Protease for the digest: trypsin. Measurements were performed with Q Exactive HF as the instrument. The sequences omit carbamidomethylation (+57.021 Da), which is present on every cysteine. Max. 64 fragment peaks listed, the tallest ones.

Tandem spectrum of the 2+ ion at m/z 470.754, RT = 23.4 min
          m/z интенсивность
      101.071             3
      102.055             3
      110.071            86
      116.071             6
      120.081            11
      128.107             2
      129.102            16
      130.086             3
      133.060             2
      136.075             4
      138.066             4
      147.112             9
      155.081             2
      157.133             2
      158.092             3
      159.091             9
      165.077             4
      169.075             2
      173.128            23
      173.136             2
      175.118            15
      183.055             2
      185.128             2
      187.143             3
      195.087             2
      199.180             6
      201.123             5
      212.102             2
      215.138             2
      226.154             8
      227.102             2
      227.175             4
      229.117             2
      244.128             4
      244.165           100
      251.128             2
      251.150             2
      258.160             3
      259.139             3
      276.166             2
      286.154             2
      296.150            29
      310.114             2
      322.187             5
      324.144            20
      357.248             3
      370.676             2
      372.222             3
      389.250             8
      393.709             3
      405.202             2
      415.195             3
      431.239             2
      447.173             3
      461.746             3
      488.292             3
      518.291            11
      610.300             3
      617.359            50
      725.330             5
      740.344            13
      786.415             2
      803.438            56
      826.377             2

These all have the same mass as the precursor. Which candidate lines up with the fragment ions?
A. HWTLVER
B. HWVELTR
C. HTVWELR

Answer B: HWVELTR.

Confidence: 0.99
Ions assigned:
  102.055 immonium E
  110.071 immonium H
  158.092 y1-NH3
  159.091 immonium W
  175.118 y1
  187.143 LT-CO internal
  201.123 VE-CO internal
  215.138 LT internal
  229.117 VE internal
  258.160 WV-CO internal
  259.139 y2-NH3
  276.166 y2
  286.154 WV internal
  296.150 a2
  324.144 b2
  372.222 y3-NH3
  389.250 y3
  393.709 y6-NH3++
  405.202 b3-H2O
  415.195 WVE internal
  461.746 p-H2O++
  518.291 y4
  617.359 y5
  786.415 y6-NH3
  803.438 y6